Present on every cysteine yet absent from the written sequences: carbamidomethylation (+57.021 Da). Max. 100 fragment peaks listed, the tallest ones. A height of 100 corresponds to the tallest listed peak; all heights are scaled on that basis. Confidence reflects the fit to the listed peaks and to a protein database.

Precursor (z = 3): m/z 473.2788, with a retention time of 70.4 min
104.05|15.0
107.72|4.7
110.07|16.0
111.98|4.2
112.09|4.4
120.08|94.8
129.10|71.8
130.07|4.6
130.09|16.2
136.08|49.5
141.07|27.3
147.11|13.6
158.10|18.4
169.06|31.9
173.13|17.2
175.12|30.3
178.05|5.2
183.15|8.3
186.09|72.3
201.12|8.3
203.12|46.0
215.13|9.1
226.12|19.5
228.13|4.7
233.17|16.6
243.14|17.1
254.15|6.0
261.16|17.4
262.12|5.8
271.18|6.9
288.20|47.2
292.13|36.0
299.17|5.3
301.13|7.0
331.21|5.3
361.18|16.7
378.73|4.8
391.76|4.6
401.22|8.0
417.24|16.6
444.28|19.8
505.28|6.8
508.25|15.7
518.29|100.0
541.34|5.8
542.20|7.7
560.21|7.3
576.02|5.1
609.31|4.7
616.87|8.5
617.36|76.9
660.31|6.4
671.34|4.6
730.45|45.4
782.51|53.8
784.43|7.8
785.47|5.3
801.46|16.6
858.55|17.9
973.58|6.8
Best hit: ANLFNKLVTELR - secure
PTMs: none
Molecular formula: C64H108N18O18
Calculated monoisotopic mass: 1416.8089 Da
Explained intensity: 54%
Bonds covered: 9 of 11
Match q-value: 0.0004
Protein: Apolipoprotein B-100 (APOB, P04114)
Taxon: Homo sapiens
Order taken from the database: A1-N2, F4-N5
Peak assignments:
mz,ion
112.09,Imm-R-NH3
120.08,Imm-F
169.06,b2-NH3
173.13,VT-CO internal
175.12,y1
186.09,b2
201.12,VT internal
228.13,NL internal
233.17,LF-CO internal
243.14,NK internal
261.16,LF internal
262.12,FN internal
271.18,a3
288.20,y2
299.17,b3
417.24,y3
518.29,y4
616.87,y10++
617.36,y5
730.45,y6
784.43,b7-NH3
801.46,b7
858.55,y7

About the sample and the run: Taxonomy: Homo sapiens. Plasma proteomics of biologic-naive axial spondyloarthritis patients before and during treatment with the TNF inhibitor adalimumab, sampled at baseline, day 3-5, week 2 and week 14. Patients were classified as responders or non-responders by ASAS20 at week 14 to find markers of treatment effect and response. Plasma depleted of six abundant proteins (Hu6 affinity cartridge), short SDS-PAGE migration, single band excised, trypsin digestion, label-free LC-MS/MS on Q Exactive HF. The sample: material: depleted plasma; treatment: adalimumab; clinical group: axial spondyloarthritis, responder. The proteins underwent trypsin digestion. Measured on Q Exactive HF.